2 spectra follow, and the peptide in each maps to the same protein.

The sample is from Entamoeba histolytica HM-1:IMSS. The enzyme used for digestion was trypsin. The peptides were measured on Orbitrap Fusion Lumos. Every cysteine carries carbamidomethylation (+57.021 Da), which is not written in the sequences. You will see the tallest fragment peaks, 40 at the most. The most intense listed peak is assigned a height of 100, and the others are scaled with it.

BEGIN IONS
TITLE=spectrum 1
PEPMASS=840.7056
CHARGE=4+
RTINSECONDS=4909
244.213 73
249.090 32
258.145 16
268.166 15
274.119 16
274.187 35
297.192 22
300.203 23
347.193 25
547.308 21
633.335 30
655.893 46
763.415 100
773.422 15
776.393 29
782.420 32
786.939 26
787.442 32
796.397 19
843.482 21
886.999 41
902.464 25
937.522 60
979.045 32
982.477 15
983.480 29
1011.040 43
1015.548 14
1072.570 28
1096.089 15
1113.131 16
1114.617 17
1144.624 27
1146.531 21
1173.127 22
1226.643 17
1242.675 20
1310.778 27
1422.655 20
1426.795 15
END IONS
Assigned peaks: 347.193 (y_3 +AEK), 547.308 (y_5 +SI), 1310.778 (y_12), 655.893 (y_12 2+), 786.939 (y_14 2+ +FD), 843.482 (y_15 2+ +I), 886.999 (y_16 2+ +S), 937.522 (y_17 2+ +T), 1011.040 (y_18 2+ +M(+15.99)), 1096.089 (y_20 2+ +GI), 1144.624 (y_21 2+ +P), 763.415 (y_21 3+), 1173.127 (y_22 2+ +G), 782.420 (y_22 3+), 249.090 (b_2 +TM(+15.99)), 773.422 (b_7), 902.464 (b_8 +E), 1015.548 (b_9 +L), 1072.570 (b_10 +G), 1226.643 (b_12 +PG), 258.145 (y_2-H2O), 979.045 (y_18-CH4SO 2+), 268.166 (int(LGP)), 787.442 (y_14 2+ isotope)
Possible sequences:
  TM(+15.99)KPLSVELGPGIM(+15.99)TSIFDGIQRPLVSIAEK 0.99

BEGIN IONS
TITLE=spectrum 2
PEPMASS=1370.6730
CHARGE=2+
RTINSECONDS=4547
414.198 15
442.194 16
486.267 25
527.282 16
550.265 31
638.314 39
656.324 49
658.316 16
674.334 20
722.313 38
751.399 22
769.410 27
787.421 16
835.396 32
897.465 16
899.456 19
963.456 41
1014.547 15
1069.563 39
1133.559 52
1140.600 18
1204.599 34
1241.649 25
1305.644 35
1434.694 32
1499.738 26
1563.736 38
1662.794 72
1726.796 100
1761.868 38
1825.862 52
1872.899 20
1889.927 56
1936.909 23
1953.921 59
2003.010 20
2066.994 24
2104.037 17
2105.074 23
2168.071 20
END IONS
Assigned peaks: 550.265 (y_4), 722.313 (y_6 +GD), 835.396 (y_7 +L), 963.456 (y_8 +Q), 1133.559 (y_10 +GL), 1204.599 (y_11 +A), 1305.644 (y_12 +T), 1434.694 (y_13 +E), 1563.736 (y_14 +E), 1726.796 (y_15 +Y), 1825.862 (y_16 +V), 1953.921 (y_17 +Q), 2066.994 (y_18 +I), 2168.071 (y_19 +T), 674.334 (b_7), 787.421 (b_8 +I), 1014.547 (b_10 +QV), 486.267 (y_4-CH4SO), 658.316 (y_6-CH4SO), 899.456 (y_8-CH4SO), 1069.563 (y_10-CH4SO), 1140.600 (y_11-CH4SO), 1241.649 (y_12-CH4SO), 1499.738 (y_14-CH4SO), 1662.794 (y_15-CH4SO), 1761.868 (y_16-CH4SO), 1889.927 (y_17-CH4SO), 1936.909 (y_17-NH3), 2003.010 (y_18-CH4SO), 656.324 (b_7-H2O), 769.410 (b_8-H2O), 897.465 (b_9-H2O), 414.198 (int(QLGD))
Possible sequences:
  LEGTTATIQVYEETAGLQLGDM(+15.99)VER 0.99

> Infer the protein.
H(+)-transporting two-sector ATPase (EHI_043010, A0A8U0WNY3).

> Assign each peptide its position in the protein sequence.
LEGTTATIQVYEETAGLQLGDMVER (51-75), TMKPLSVELGPGIMTSIFDGIQRPLVSIAEK (76-106).

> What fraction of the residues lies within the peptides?
They cover 9% of the protein, 56 of its 607 residues.